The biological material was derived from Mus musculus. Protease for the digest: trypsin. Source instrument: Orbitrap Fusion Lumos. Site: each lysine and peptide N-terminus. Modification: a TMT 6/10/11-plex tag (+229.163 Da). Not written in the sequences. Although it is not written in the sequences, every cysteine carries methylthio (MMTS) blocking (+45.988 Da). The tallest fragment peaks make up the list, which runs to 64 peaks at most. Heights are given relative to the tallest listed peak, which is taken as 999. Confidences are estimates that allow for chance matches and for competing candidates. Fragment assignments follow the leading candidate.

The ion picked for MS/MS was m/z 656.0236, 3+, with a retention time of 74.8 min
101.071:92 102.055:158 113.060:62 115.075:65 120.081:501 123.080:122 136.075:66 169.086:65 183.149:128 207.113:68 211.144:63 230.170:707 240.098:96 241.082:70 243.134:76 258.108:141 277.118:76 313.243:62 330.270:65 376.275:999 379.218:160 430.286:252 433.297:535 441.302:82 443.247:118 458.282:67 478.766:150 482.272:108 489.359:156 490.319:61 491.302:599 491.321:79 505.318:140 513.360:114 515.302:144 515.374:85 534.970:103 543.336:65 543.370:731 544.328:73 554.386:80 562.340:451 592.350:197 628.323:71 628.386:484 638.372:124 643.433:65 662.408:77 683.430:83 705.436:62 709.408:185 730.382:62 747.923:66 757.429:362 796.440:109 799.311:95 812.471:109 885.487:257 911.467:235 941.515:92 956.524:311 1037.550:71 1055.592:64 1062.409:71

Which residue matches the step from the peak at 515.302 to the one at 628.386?
The spacing comes out at 113.084. That corresponds to leucine or isoleucine (L/I), residue mass 113.084.

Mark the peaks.
y1+ +K at 376.275 | y2+ +G at 433.297 | y3+ +E at 562.340 | y4+ +F at 709.408 | y5+ +S at 796.440 | y6+ +D at 911.467 | b2+ +VQ(deam) at 458.282 | b3+ +G at 515.302 | b4+ +L at 628.386 | b5+ +E at 757.429 | b6+ +Q at 885.487 | b7+ +A at 956.524 | b8+ +V at 1055.592 | y3-H2O+ at 544.328 | a2+ at 430.286 | internal-EQ-H2O at 240.098 | internal-LE at 243.134 | internal-EQ at 258.108 | internal-FE at 277.118 | imm Q at 101.071 | imm E at 102.055 | imm F at 120.081 | tag ion at 230.170

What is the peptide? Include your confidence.
VQ(deam)GLEQAVDSFEGK
Match probability: 98%
Other possibilities: -

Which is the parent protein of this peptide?
BAG family molecular chaperone regulator 3 (Bag3, Q9JLV1), residues 437 to 450.

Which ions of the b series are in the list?
b2, b3, b4, b5, b6, b7 and b8.

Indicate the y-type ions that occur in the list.
y1, y2, y3, y4, y5 and y6.

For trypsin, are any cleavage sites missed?
None.